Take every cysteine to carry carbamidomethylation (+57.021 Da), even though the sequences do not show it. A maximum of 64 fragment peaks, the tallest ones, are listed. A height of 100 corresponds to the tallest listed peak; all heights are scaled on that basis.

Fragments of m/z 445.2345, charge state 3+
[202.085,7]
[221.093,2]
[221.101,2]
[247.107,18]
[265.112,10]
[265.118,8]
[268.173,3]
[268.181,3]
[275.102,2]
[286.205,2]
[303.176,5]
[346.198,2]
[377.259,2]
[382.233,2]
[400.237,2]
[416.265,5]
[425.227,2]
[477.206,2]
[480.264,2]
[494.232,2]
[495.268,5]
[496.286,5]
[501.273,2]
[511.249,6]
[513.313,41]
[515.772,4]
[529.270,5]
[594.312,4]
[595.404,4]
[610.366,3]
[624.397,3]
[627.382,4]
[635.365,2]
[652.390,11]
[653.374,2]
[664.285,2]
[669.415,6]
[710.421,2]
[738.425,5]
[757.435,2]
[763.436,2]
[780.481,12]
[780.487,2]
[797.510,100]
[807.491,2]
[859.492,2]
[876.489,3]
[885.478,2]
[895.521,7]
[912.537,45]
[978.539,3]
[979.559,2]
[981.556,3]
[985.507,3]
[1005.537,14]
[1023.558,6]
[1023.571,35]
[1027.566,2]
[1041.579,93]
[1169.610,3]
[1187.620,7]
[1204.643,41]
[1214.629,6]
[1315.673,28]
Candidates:
* EYEDKRPLQR | 99%
Modifications: none; Elemental formula: C57H92N18O19; Calculated monoisotopic mass: 1332.6786 Da; Backbone bonds with an ion: 8 of 9; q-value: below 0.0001; Organism: Caulobacter vibrioides; Precursor neutral mass: 1332.682 Da
Ion assignments:
[202.085,7] <unknown>
[221.093,2] <unknown>
[221.101,2] <unknown>
[247.107,18] <unknown>
[265.112,10] <unknown>
[265.118,8] <a2>
[268.173,3] <unknown>
[268.181,3] <unknown>
[275.102,2] <b2-H2O>
[286.205,2] <unknown>
[303.176,5] <y2>
[346.198,2] <unknown>
[377.259,2] <unknown>
[382.233,2] <unknown>
[400.237,2] <unknown>
[416.265,5] <y3>
[425.227,2] <unknown>
[477.206,2] <unknown>
[480.264,2] <unknown>
[494.232,2] <unknown>
[495.268,5] <unknown>
[496.286,5] <y4-NH3>
[501.273,2] <unknown>
[511.249,6] <unknown>
[513.313,41] <y4>
[515.772,4] <unknown>
[529.270,5] <EDKR internal>
[594.312,4] <y9-NH3^2>
[595.404,4] <unknown>
[610.366,3] <unknown>
[624.397,3] <unknown>
[627.382,4] <unknown>
[635.365,2] <unknown>
[652.390,11] <y5-NH3>
[653.374,2] <unknown>
[664.285,2] <unknown>
[669.415,6] <y5>
[710.421,2] <unknown>
[738.425,5] <unknown>
[757.435,2] <unknown>
[763.436,2] <unknown>
[780.481,12] <y6-NH3>
[780.487,2] <unknown>
[797.510,100] <y6>
[807.491,2] <unknown>
[859.492,2] <unknown>
[876.489,3] <unknown>
[885.478,2] <unknown>
[895.521,7] <unknown>
[912.537,45] <y7>
[978.539,3] <unknown>
[979.559,2] <unknown>
[981.556,3] <unknown>
[985.507,3] <unknown>
[1005.537,14] <unknown>
[1023.558,6] <unknown>
[1023.571,35] <y8-H2O>
[1027.566,2] <unknown>
[1041.579,93] <y8>
[1169.610,3] <unknown>
[1187.620,7] <y9-NH3>
[1204.643,41] <y9>
[1214.629,6] <unknown>
[1315.673,28] <unknown>

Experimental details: Biological source: Caulobacter vibrioides NA1000. Recorded for this sample: strain: NA1000; medium: PYE. Digestion: trypsin. Instrument for these spectra: timsTOF Pro.